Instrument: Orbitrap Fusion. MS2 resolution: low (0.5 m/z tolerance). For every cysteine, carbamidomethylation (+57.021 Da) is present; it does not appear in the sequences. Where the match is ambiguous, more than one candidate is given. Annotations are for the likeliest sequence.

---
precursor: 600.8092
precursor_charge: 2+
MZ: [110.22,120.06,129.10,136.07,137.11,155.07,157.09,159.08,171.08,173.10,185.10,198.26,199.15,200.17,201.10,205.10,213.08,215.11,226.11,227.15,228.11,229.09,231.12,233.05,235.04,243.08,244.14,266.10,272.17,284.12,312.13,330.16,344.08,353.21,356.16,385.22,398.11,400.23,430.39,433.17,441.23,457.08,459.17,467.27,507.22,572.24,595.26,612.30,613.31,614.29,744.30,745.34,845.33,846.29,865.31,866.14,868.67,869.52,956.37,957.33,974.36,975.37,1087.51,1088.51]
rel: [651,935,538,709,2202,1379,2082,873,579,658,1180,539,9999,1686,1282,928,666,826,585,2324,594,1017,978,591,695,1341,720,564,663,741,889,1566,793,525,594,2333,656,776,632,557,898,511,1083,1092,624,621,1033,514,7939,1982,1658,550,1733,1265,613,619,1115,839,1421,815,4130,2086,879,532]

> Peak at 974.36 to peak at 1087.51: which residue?
The interval measures 113.15 and matches leucine or isoleucine (L/I), residue mass 113.08.

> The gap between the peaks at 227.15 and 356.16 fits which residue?
Gap: 129.01 | Match: glutamate (E) | Residue mass: 129.04

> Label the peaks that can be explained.
y1 +K(+8) at 155.07 | y2 +E at 284.12 | y3 +T at 385.22 | y5 +PM at 613.31 | y6 +M at 744.30 | y7 +T at 845.33 | y8 +E at 974.36 | y9 +I at 1087.51 | b2 +II at 227.15 | b3 +E at 356.16 | b4 +T at 457.08 | y1-H2O at 137.11 | y2-H2O at 266.10 | y5-H2O at 595.26 | y8-H2O at 956.37 | a2 at 199.15 | y5 13C at 614.29 | y6 13C at 745.34 | y8 13C at 975.37 | y9 13C at 1088.51

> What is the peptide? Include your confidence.
* IIETMPMTEK(+8) (99%)

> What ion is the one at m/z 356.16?
Peak at m/z 356.16, assigned b3: the first 3 residues (IIE), charge 1+.

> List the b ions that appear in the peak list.
b2, b3 and b4.

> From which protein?
Acyl-CoA-binding domain-containing protein 5 (ACBD5, Q5T8D3), residues 124 to 133.